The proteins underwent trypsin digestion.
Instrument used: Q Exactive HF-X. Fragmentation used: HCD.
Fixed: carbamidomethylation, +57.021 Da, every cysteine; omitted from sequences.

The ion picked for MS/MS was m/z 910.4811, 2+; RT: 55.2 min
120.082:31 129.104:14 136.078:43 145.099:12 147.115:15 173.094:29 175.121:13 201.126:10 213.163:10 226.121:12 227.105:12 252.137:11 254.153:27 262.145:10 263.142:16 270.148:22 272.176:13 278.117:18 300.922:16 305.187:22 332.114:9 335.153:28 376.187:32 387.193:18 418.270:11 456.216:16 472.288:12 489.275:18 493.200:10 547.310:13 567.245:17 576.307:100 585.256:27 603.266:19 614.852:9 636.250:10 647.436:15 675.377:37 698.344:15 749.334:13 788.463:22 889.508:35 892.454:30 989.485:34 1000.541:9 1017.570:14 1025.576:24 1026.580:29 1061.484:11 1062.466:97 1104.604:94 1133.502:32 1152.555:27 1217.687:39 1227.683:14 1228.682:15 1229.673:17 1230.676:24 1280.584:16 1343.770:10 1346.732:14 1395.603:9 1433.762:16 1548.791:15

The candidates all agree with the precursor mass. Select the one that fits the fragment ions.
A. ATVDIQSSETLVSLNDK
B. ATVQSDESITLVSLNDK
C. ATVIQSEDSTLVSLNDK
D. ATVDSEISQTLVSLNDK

Candidate D. Looking at matched b and y ions, we get 12 for A, 10 for B, 10 for C and 17 for D.

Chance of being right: 99%
Fragment ions:
129.104,y1-H2O
145.099,a2
147.115,y1
173.094,b2
201.126,int TV
213.163,int LV
254.153,b3-H2O
262.145,y2
332.114,int DSE
376.187,y3
387.193,b4
456.216,b5-H2O
489.275,y4
576.307,y5
585.256,b6-H2O
603.266,b6
675.377,y6
698.344,b7-H2O
788.463,y7
889.508,y8
1000.541,y9-NH3
1017.570,y9
1104.604,y10
1217.687,y11
1346.732,y12
1433.762,y13
1548.791,y14